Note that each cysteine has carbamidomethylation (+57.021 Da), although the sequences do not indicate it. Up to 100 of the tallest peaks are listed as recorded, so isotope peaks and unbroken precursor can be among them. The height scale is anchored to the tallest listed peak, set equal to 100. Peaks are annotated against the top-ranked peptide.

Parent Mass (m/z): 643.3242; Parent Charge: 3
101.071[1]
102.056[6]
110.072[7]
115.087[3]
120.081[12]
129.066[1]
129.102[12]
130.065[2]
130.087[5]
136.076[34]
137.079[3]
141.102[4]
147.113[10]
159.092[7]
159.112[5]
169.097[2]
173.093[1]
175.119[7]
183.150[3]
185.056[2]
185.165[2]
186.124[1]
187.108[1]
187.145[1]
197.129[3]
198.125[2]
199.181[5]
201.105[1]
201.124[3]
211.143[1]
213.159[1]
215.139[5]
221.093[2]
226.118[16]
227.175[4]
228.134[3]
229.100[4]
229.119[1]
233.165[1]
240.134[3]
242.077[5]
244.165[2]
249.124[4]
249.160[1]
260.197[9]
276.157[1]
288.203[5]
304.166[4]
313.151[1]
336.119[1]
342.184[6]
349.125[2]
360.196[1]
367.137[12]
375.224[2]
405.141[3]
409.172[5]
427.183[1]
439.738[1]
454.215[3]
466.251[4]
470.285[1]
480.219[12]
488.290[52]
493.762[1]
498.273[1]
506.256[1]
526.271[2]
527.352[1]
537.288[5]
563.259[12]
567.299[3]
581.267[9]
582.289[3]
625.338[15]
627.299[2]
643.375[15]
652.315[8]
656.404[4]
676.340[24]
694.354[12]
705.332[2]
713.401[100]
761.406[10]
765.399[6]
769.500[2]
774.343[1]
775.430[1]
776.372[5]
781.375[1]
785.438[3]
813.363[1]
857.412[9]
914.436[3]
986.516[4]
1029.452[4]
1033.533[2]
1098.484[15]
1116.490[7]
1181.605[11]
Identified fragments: 147.113 = y1 +K, 260.197 = y2 +L, 488.290 = y4 +PM, 713.401 = y6 +PQ, 367.137 = b3 +DNH, 480.219 = b4 +I, 581.267 = b5 +T, 694.354 = b6 +I, 857.412 = b7 +Y, 914.436 = b8 +G, 1029.452 = b9 +D, 1116.490 = b10 +S, 129.102 = y1-H2O, 130.087 = y1-NH3, 349.125 = b3-H2O, 563.259 = b5-H2O, 676.340 = b6-H2O, 1098.484 = b10-H2O, 159.112 = int(SV-CO), 169.097 = int(SV-H2O), 187.108 = int(SV), 187.145 = int(IT-CO), 197.129 = int(VP), 198.125 = int(PQ-CO), 201.105 = int(PM-CO), 215.139 = int(IT), 221.093 = int(YG), 226.118 = int(PQ), 229.100 = int(PM), 336.119 = int(YGD), 342.184 = int(PML), 454.215 = int(PQPM), 567.299 = int(PQPML), 101.071 = Q immonium, 110.072 = H immonium, 136.076 = Y immonium, 137.079 = Y immonium iso1
Top hit: DNHITIYGDSVPQPMLK (confidence 99%)
PTMs: none | Elemental formula: C85H134N22O27S | Calculated mass: 1926.9509 Da | Precursor mass error: -0.1 ppm | Share of listed intensity explained: 65% | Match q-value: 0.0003

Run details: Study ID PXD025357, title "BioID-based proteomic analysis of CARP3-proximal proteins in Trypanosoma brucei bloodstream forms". The sample comes from Trypanosoma brucei. The sample: material: cells; time: bloodstream form. Protein digestion was performed with trypsin. Recorded on Q Exactive. Multiply charged fragments may be listed at their singly charged m/z, since the data were charge-deconvoluted.